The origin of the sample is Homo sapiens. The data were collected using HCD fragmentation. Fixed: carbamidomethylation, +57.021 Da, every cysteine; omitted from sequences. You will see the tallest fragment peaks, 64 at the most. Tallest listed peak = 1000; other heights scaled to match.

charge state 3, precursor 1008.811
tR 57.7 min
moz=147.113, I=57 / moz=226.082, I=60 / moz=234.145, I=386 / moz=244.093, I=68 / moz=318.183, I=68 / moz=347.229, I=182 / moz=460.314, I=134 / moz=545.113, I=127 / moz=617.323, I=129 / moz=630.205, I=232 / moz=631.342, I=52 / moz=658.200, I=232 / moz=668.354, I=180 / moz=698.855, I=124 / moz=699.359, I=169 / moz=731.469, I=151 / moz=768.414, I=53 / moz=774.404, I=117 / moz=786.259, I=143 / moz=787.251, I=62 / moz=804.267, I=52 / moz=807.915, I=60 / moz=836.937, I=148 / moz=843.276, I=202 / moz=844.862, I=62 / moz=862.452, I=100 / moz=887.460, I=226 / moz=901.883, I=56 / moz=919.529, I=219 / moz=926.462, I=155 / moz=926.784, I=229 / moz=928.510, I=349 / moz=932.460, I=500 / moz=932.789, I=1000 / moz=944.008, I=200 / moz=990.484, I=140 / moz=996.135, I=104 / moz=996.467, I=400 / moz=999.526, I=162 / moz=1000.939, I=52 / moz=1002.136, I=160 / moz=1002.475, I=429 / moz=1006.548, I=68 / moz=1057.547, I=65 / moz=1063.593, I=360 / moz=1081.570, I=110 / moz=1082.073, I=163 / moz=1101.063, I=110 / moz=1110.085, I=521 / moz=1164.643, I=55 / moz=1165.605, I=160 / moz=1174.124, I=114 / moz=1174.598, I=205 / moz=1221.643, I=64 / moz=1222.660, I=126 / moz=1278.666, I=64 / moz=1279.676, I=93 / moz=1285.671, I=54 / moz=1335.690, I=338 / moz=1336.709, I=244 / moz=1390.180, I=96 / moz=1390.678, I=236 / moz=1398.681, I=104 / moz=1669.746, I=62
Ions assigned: 147.113 -> y1 +K | 234.145 -> y2 +S | 347.229 -> y3 +L | 460.314 -> y4 +L | 731.469 -> y7 +GTL | 919.529 -> y9 +GM | 1006.548 -> y10 +S | 1063.593 -> y11 +G | 1164.643 -> y12 +T | 1221.643 -> y13 +G | 1278.666 -> y14 +G | 1335.690 -> y15 +G | 668.354 -> y15 2+ | 768.414 -> y17 2+ +SL | 836.937 -> y18 2+ +H | 887.460 -> y19 2+ +T | 944.008 -> y20 2+ +L | 1081.570 -> y22 2+ +FQ | 1110.085 -> y23 2+ +G | 1174.124 -> y24 2+ +Q | 999.526 -> y21-NH3 2+ | 1101.063 -> y23-H2O 2+ | 1165.605 -> y24-NH3 2+ | 1000.939 -> b19-H2O 2+ | 1082.073 -> y22 2+ 13C | 1279.676 -> y14 13C
Leading candidate: [+42.0106]-SCDCLQGFQLTHSLGGGTGSGMGTLLLSK
Posterior probability: 0.50
Close rivals: [+42.0106]-SCDCLQGFQLTHSLGGGTGSGMGTLLISK (0.50)
The sequence fits with Ile and with Leu.
Measured neutral mass: 3023.411 Da